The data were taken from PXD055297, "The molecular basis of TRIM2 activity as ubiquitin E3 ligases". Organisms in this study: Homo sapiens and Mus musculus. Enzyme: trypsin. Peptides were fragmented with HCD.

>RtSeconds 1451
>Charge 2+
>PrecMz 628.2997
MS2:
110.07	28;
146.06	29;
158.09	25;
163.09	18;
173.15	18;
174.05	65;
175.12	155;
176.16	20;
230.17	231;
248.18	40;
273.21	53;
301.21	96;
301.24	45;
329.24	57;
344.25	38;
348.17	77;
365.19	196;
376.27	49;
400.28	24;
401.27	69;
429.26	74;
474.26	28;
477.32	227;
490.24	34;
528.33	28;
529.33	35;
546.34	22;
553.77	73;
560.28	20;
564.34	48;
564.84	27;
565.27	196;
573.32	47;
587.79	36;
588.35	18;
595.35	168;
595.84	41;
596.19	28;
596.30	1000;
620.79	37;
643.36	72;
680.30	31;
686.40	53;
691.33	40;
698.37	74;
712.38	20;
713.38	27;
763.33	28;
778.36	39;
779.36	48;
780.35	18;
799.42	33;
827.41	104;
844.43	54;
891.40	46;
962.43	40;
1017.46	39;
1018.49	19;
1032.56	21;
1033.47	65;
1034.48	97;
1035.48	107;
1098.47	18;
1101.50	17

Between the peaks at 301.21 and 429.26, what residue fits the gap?
Gap of 128.05 observed, consistent with residue mass 128.06 for glutamine (Q).

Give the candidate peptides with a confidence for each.
  [TMT6plex]-AQM[Oxidation]DAEW[Trp->Kynurenin]R [0.90]

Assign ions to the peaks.
| m/z | ion |
|---|---|
| 596.30 | precursor-CH4SO++ |
| 230.17 | intact tag |
| 565.27 | y4 |
| 365.19 | y2 |
| 175.12 | y1 |
| 827.41 | b6-CH4SO |
| 301.21 | b1 |
| 348.17 | y2-NH3 |
| 698.37 | b5-CH4SO |
| 429.26 | b2 |
| 401.27 | a2 |
| 273.21 | a1 |
| 891.40 | b6 |
| 691.33 | b4 |
| 680.30 | y5 |
| 763.33 | y6-CH4SO |
| 158.09 | y1-NH3 |

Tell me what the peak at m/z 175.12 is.
m/z 175.12 is assigned as y1, that is, the last residue (R), charge 1+.

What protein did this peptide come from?
UPF0488 protein C8orf33 homolog (Q3U6N9, Mus musculus), residues 161 to 168.

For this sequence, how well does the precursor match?
Calculation gives m/z 628.3006, hence an error of -1.4 ppm.

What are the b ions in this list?
b1, b2, b4 and b6.